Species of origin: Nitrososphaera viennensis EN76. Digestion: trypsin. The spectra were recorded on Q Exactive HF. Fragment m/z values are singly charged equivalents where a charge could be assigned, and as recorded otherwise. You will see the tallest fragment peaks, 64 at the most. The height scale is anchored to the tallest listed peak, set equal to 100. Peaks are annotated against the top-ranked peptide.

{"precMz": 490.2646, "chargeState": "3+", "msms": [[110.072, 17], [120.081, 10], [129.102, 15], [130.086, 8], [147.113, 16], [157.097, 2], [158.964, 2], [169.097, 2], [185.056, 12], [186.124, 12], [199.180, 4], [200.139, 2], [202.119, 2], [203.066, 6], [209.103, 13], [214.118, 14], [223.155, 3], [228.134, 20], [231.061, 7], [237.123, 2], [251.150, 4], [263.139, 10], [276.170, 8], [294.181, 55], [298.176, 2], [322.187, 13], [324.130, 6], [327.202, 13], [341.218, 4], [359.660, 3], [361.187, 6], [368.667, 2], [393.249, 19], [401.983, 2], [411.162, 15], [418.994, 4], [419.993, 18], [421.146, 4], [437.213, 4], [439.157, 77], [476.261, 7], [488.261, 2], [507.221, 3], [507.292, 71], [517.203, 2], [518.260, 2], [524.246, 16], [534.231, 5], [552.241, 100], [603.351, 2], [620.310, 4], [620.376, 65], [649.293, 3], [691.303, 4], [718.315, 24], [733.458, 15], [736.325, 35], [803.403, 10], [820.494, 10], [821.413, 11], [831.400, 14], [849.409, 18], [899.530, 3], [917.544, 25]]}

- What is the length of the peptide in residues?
  13 residues in total.

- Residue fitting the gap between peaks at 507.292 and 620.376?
  The gap amounts to 113.084; the matching residue is leucine or isoleucine (L/I) at residue mass 113.084.

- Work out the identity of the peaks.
  110.072 immonium H | 120.081 immonium F | 129.102 y1-H2O | 130.086 y1-NH3 | 147.113 y1 | 186.124 int. NV-CO | 200.139 int. IN-CO | 203.066 a2 | 209.103 int. AH | 214.118 int. NV | 223.155 int. HI-CO | 228.134 int. IN | 231.061 b2 | 251.150 int. HI | 276.170 y2-H2O | 294.181 y2 | 298.176 int. IPS | 322.187 int. AHI | 324.130 int. DAH | 327.202 int. INV | 341.218 int. LIN | 359.660 b7-H2O^2 | 361.187 int. NVF | 368.667 b7^2 | 393.249 y3 | 411.162 a4 | 421.146 b4-H2O | 437.213 int. DAHI | 439.157 b4 | 507.292 y4 | 524.246 a5 | 534.231 b5-H2O | 552.241 b5 | 603.351 y5-NH3 | 620.376 y5 | 649.293 b6 | 718.315 b7-H2O | 733.458 y6 | 736.325 b7 | 820.494 y7 | 821.413 a8 | 831.400 b8-H2O | 849.409 b8 | 899.530 y8-H2O | 917.544 y8

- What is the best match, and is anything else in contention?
  DDAHIPSLINVFK
Confidence: 99%

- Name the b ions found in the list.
  b2, b4, b5, b6, b7 and b8.

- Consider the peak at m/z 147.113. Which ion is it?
  Assignment for m/z 147.113: y1, i.e. the last residue (K), charge 1+.